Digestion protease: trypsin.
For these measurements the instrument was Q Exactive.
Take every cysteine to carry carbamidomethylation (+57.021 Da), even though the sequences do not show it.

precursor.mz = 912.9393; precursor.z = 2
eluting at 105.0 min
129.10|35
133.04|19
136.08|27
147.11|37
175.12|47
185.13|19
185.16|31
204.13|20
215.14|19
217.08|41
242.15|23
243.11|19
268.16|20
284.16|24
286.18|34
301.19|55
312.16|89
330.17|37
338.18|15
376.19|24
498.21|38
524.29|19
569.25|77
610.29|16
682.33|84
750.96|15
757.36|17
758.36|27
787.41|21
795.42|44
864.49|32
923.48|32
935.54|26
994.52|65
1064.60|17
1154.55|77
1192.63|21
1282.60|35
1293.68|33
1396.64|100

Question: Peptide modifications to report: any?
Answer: No modifications to list.

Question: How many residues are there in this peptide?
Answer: Residue count: 15.

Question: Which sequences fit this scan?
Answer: DTLVNQCAQILACYR (prob. 99%)

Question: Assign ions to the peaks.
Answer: 1396.64 (y11), 312.16 (b3-18), 682.33 (y5), 1154.55 (y9), 569.25 (y4), 994.52 (y8), 175.12 (y1), 795.42 (y6), 217.08 (b2), 498.21 (y3), 330.17 (b3), 1282.60 (y10), 923.48 (y7), 136.08 (immonium Y), 242.15 (int. QI), 215.14 (int. TL), 133.04 (immonium C(cam)), 243.11 (int. NQ), 185.13 (int. LA), 338.18 (y2)